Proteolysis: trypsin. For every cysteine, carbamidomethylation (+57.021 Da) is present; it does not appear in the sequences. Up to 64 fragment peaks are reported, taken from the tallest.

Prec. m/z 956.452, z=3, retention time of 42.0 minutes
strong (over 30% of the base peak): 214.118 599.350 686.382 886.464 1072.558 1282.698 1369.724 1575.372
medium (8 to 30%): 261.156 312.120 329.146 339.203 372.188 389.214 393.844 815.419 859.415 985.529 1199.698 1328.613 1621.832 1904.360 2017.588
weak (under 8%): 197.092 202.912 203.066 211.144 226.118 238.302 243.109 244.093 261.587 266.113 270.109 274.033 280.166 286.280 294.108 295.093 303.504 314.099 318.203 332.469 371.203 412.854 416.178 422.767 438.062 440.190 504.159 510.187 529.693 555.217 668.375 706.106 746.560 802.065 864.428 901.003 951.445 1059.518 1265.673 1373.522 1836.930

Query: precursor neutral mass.
With 1.00728 as the proton mass, (m/z − 1.00728) × 3 = 2866.334 Da.

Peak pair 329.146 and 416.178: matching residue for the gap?
The match is serine (S): gap 87.032, residue mass 87.032.

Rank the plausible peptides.
NVDSEGDQSVSENHSPISVAESPIQNK
Confidence: very high, 99%
Could also be: none

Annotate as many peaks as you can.
197.092 b_2-NH3; 203.066 int(DS); 211.144 int(PI); 214.118 b_2; 243.109 int(QN); 244.093 int(DQ); 261.156 y_2; 312.120 b_3-NH3; 329.146 b_3; 339.203 int(PIQ); 371.203 y_3-H2O; 372.188 y_3-NH3; 389.214 y_3; 416.178 b_4; 599.350 y_5; 668.375 y_6-H2O; 686.382 y_6; 815.419 y_7; 886.464 y_8; 985.529 y_9; 1072.558 y_10; 1265.673 y_12-NH3; 1282.698 y_12; 1369.724 y_13; 1836.930 y_17

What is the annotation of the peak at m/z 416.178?
Assignment for m/z 416.178: b_4, i.e. the first 4 residues (NVDS), charge 1+.

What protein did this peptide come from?
TMF_TATA_bd domain-containing protein (A0A3Q0KU06), residues 195 to 221.